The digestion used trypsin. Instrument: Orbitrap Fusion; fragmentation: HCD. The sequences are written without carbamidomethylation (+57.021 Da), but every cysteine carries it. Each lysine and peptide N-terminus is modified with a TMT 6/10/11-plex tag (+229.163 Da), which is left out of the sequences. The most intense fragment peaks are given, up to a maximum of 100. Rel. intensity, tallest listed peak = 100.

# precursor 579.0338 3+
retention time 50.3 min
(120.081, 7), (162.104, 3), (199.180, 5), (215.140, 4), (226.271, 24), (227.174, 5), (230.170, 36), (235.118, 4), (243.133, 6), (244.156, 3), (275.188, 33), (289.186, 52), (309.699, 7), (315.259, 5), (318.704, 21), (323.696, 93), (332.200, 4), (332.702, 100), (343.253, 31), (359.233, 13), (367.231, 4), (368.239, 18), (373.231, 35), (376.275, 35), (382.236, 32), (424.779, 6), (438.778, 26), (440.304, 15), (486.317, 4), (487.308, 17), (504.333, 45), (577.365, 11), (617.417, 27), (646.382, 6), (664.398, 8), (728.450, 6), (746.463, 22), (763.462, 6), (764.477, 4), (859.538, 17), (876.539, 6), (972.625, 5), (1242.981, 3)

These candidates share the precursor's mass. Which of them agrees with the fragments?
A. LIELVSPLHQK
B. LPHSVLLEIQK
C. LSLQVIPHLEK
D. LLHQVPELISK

B

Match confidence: very high
Labelled peaks: 332.702 b4++; 323.696 b4-H2O++; 289.186 b3++; 504.333 y2+; 230.170 cleaved tag; 373.231 b5-H2O++; 376.275 y1+; 382.236 b5++; 343.253 b1+; 617.417 y3+; 438.778 b6++; 746.463 y4+; 859.538 y5+; 487.308 y2-NH3+; 440.304 b2+; 577.365 b3+; 664.398 b4+; 646.382 b4-H2O+; 243.133 internal LE; 763.462 b5+; 728.450 y4-H2O+; 315.259 a1+; 972.625 y6+; 227.174 internal LL; 199.180 internal LL-CO; 215.140 internal LE-CO; 235.118 internal PH; 486.317 b7-H2O++; 244.156 y2-NH3++